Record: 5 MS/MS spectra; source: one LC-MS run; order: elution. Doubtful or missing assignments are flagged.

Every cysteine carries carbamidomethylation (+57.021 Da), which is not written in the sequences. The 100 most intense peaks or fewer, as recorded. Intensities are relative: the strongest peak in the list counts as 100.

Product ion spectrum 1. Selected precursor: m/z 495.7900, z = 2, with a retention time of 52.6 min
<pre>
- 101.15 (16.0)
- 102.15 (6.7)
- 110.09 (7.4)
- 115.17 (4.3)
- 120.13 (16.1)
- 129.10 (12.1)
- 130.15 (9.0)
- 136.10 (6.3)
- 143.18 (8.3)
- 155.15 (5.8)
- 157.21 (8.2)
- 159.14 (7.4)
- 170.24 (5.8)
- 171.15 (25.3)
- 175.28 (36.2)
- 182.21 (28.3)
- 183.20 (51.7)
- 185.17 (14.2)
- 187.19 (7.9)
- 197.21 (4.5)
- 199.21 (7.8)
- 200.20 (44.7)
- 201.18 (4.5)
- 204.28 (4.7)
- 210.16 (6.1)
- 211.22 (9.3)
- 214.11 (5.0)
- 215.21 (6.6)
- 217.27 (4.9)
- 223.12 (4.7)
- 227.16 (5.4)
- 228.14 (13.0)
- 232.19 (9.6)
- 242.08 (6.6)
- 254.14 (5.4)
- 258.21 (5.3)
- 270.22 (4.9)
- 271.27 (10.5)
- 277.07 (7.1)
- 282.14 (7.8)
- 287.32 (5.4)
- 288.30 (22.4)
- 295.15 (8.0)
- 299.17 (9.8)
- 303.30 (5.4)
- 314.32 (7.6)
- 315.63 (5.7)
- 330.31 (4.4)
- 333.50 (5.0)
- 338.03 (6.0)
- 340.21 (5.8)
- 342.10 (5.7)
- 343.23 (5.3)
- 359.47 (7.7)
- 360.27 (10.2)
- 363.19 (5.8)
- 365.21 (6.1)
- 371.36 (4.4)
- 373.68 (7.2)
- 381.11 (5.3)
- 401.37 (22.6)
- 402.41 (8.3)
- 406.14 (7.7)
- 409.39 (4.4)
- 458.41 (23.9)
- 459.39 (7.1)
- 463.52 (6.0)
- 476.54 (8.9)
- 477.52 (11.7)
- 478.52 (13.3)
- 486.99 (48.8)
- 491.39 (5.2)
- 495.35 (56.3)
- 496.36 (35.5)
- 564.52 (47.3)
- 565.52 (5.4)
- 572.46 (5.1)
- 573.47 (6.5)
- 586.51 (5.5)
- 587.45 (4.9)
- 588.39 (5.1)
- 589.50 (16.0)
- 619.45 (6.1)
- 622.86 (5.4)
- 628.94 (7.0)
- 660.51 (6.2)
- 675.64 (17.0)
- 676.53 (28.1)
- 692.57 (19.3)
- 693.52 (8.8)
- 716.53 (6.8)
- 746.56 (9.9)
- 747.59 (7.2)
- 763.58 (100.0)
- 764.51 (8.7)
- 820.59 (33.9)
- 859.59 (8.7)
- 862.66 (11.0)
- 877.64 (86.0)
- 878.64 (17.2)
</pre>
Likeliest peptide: QVAQYLIR
ID confidence: 99%
Molecular formula: C45H75N13O12; Error: -0.4 ppm; Matched intensity: 36%; Cleavages seen: 7 of 7; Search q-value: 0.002; Species: Deinococcus radiodurans
Peak identities: 101.15 [a1], 136.10 [immonium Y], 157.21 [y1-H2O], 175.28 [y1], 200.20 [a2], 210.16 [b2-H2O], 211.22 [b2-NH3], 228.14 [b2], 271.27 [a3 or y2-NH3], 288.30 [y2], 299.17 [b3], 401.37 [y3], 402.41 [y3 13C], 409.39 [b4-H2O], 486.99 [prec-H2O++], 564.52 [y4], 565.52 [y4 13C], 572.46 [b5-H2O], 573.47 [b5-NH3], 692.57 [y5], 693.52 [y5 13C], 746.56 [y6-NH3], 763.58 [y6], 764.51 [y6 13C], 862.66 [y7]

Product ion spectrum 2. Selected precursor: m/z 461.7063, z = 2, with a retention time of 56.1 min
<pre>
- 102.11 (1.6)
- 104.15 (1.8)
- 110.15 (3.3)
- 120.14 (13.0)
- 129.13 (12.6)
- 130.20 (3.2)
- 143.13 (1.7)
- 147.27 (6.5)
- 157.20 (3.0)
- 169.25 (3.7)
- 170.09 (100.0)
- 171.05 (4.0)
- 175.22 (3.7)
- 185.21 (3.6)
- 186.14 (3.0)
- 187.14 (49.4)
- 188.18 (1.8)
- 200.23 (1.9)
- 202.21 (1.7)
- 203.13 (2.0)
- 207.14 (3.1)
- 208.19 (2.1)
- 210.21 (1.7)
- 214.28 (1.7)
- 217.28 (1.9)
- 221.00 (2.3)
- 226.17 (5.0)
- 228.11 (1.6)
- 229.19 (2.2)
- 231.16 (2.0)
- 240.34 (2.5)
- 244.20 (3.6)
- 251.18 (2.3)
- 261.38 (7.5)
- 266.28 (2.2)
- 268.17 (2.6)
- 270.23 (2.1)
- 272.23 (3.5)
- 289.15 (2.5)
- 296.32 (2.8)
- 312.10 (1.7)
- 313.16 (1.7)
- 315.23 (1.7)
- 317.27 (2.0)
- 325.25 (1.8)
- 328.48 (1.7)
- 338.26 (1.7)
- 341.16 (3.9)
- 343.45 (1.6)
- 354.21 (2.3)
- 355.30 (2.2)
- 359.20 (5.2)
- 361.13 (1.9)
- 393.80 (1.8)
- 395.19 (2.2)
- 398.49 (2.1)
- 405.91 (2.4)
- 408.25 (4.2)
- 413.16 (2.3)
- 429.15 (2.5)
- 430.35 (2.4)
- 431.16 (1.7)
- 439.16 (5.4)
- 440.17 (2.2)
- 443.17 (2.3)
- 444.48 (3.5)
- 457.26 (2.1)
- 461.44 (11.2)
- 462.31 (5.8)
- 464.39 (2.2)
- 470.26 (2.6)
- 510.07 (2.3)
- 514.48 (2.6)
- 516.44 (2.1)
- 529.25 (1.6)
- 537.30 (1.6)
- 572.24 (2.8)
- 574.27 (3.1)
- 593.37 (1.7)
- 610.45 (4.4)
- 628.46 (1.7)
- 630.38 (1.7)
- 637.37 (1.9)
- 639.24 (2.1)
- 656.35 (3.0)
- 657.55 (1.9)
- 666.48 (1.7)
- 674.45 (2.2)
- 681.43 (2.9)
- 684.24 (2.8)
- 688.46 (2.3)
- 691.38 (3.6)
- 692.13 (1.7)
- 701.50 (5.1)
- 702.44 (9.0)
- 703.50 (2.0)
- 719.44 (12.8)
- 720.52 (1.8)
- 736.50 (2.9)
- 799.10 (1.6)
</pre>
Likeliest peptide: not identified

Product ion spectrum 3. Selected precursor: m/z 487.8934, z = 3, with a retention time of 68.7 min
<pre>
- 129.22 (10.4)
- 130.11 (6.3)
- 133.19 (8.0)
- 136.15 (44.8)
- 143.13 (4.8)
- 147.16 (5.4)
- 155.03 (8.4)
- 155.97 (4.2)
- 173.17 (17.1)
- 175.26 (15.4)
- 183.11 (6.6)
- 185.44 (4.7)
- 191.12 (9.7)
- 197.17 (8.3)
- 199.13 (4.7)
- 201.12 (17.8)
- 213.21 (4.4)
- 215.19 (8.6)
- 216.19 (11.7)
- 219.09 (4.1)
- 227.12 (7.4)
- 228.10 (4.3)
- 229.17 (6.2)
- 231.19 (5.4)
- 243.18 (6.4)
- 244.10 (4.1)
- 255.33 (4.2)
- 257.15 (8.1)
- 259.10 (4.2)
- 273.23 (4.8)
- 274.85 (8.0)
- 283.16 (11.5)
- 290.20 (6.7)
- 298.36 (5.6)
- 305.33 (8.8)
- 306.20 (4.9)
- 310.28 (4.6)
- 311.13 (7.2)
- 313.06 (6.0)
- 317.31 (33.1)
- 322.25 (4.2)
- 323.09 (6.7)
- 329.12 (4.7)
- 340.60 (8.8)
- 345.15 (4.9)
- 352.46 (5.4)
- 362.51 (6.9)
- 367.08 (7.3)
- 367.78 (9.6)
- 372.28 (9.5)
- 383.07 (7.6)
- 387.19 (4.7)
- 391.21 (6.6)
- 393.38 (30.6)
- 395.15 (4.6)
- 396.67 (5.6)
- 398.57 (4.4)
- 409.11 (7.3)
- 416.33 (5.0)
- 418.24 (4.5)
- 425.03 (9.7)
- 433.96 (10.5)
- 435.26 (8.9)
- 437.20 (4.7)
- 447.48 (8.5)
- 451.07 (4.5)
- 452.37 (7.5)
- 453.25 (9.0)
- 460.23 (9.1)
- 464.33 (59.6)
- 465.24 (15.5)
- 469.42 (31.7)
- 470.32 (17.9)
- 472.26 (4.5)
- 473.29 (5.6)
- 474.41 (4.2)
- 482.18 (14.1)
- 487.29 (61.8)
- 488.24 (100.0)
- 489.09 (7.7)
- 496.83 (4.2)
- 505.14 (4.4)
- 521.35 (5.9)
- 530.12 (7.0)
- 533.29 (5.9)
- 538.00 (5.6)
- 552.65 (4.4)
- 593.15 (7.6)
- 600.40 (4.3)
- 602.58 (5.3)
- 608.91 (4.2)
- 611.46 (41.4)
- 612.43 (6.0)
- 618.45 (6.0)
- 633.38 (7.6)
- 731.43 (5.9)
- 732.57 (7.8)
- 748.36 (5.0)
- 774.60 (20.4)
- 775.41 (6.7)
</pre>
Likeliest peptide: no confident match

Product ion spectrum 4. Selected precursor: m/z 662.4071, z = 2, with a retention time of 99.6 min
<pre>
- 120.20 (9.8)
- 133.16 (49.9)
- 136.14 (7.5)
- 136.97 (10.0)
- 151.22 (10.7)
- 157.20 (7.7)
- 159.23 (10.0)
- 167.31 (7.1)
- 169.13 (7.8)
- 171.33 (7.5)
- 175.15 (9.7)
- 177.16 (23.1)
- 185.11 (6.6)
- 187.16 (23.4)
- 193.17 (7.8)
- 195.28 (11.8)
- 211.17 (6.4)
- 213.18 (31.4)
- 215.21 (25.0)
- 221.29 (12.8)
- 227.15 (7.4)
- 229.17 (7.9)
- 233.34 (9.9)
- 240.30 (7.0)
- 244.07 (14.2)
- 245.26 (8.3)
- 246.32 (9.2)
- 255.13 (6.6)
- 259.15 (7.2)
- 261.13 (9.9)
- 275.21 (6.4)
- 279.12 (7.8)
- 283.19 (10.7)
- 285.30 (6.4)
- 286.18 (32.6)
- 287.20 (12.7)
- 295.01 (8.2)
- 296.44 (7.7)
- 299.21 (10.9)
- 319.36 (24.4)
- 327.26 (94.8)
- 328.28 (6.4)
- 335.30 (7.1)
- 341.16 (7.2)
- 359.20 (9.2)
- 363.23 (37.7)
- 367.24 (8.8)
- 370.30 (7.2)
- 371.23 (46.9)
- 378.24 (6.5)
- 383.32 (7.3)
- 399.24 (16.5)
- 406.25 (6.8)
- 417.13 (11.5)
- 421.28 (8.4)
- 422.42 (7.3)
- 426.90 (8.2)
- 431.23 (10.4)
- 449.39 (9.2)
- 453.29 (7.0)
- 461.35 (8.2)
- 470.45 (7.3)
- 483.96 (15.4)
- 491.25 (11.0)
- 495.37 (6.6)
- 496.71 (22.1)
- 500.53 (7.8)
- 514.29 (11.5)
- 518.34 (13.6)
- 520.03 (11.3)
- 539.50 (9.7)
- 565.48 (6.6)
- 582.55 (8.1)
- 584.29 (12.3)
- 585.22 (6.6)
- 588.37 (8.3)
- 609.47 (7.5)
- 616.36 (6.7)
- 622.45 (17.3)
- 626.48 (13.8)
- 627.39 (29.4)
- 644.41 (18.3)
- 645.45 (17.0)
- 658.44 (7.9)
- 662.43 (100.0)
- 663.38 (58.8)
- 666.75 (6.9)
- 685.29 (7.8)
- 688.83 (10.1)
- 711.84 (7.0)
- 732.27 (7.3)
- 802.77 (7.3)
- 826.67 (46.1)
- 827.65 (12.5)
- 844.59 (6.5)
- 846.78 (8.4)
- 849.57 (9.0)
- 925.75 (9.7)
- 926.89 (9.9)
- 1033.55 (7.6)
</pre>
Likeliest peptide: no peptide assigned

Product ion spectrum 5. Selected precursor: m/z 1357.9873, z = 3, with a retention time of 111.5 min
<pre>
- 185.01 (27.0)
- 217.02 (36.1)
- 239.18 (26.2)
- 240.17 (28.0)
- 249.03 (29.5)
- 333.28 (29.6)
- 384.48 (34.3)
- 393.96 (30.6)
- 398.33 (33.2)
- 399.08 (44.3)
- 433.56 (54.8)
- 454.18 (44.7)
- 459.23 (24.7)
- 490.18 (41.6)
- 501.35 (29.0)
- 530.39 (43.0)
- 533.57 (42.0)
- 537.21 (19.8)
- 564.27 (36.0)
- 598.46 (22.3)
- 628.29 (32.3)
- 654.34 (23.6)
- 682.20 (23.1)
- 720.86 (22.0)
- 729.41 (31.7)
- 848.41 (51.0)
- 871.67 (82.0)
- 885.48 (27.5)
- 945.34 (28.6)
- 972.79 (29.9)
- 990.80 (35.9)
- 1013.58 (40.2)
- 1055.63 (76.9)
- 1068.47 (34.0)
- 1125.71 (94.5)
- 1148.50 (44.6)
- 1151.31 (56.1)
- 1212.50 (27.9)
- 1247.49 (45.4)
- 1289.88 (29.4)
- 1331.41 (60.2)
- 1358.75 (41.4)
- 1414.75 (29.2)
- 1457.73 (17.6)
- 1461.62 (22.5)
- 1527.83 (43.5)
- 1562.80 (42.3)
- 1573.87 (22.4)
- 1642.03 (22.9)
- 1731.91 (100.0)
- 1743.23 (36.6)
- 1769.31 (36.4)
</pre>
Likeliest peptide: no peptide assigned

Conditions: This sample is of Deinococcus radiodurans R1 = ATCC 13939 = DSM 20539 origin. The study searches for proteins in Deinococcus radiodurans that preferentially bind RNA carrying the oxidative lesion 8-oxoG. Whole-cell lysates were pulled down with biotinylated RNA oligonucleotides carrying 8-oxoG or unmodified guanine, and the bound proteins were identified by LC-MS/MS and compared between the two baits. The sample: strain: R1 (ATCC 13939); material: whole-cell lysate; genotype: wild type; treatment: 8-oxoG-modified RNA bait; medium: TGY; time: harvested at OD600 0.8; extract: RNA affinity pull-down eluate. Proteins were cut into peptides with trypsin. The data were collected using HCD fragmentation. Low-resolution MS/MS; allow 0.5 m/z on fragment masses.